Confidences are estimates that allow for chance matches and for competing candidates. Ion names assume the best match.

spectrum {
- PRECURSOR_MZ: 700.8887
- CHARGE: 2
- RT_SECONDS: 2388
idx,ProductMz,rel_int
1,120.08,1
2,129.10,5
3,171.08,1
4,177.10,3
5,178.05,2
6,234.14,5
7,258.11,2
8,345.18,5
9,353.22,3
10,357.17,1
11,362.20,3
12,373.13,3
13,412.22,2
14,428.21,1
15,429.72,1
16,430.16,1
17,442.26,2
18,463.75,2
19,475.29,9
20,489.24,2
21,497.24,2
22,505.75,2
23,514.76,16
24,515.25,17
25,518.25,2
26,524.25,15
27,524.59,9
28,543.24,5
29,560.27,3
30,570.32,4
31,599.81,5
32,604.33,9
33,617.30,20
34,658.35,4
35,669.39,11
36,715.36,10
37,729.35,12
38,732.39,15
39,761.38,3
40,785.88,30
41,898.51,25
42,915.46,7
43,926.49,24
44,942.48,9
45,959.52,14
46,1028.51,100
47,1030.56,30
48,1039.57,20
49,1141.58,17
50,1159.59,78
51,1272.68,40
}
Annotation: y2+ 234.14, y3+ 362.20, y4+ 475.29, y5+ 604.33, y6+ 732.39, y8+ 959.52, y9+ 1030.56, y10+ 1159.59, y11+ 1272.68, b4+ 442.26, b5+ 570.32, b6+ 669.39, b8+ 926.49, b8++ 463.75, b9+ 1039.57, y1-H2O+ 129.10, y3-NH3+ 345.18, y6-NH3+ 715.36, y8-NH3+ 942.48, y10-H2O+ 1141.58, b3-H2O+ 353.22, int QE 258.11, int VQE 357.17, int EAQV 428.21
Proposed peptide: KLEAQVQELQSK
Reliability: 99%
Not ruled out: none
Mods: none | Calculated monoisotopic mass: 1399.7671 Da | Taxon: Homo sapiens | Order not shown by the fragments: S11-K12

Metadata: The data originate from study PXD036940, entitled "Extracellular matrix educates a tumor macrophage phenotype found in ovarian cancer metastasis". Taxon: Homo sapiens. Sample details: clinical group: ovarian cancer metastasis; extract: ECM enrichment, urea solubilization, trypsin digest. Cleaved with trypsin. Measured on Q Exactive.